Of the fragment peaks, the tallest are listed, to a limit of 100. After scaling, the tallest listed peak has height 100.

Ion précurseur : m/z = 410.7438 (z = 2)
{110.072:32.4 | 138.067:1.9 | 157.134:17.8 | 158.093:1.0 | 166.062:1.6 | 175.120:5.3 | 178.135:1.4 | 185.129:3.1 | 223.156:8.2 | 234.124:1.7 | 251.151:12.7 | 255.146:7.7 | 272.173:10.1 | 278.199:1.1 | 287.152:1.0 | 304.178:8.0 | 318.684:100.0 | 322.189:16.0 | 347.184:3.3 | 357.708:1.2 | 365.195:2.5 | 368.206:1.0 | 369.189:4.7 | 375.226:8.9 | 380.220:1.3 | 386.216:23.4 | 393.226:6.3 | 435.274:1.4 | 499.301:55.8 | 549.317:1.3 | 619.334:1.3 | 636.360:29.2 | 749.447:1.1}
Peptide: ALHLNPR
P(correct): 0.70
Close rivals: ALHINPR (0.25)
Leucine and isoleucine cannot be told apart here.
Fragment annotation, taking the likeliest candidate: y(5) 2+ = 318.68; y(4) = 499.30; H immonium = 110.07; y(5) = 636.36; y(3) = 386.22; a(2) = 157.13; b(3) = 322.19; int LH = 251.15; y(2) = 272.17; y(6) 2+ = 375.23; int LH-CO = 223.16; b(3)-H2O = 304.18; y(2)-NH3 = 255.15; y(1) = 175.12; y(3)-NH3 = 369.19; b(2) = 185.13; int HLN = 365.20; b(4) = 435.27; b(5) = 549.32; y(5)-NH3 = 619.33; y(6) = 749.45; y(3)-H2O = 368.21; y(1)-NH3 = 158.09

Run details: The specimen is from Homo sapiens. How were the ions fragmented? By HCD.